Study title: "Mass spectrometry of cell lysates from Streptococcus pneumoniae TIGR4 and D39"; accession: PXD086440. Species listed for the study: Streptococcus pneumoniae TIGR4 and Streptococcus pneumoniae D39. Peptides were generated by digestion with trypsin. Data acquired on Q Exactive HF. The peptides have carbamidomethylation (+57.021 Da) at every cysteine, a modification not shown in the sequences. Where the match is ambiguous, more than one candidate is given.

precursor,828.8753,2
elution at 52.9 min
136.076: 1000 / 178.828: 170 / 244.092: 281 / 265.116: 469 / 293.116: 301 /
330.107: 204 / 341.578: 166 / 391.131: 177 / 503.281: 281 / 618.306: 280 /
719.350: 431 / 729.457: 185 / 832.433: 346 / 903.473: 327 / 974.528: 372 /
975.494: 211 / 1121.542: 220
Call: YEDQM[Oxidation]AALTDDQLK
Confidence: 0.99
Other contenders: none
PTMs: oxidation on M5 | Mass error: +0.7 ppm | From protein: Protein translocase subunit SecA (secA, Q04J70) | Residues: 29-42 | Protein's organism: Streptococcus pneumoniae | Neutral mass: 1655.736 Da
Assignments: 136.076 [Imm-Y]; 244.092 [int(DQ)]; 265.116 [a2]; 293.116 [b2]; 503.281 [y4]; 618.306 [y5]; 719.350 [y6]; 832.433 [y7]; 903.473 [y8]; 974.528 [y9]; 1121.542 [y10]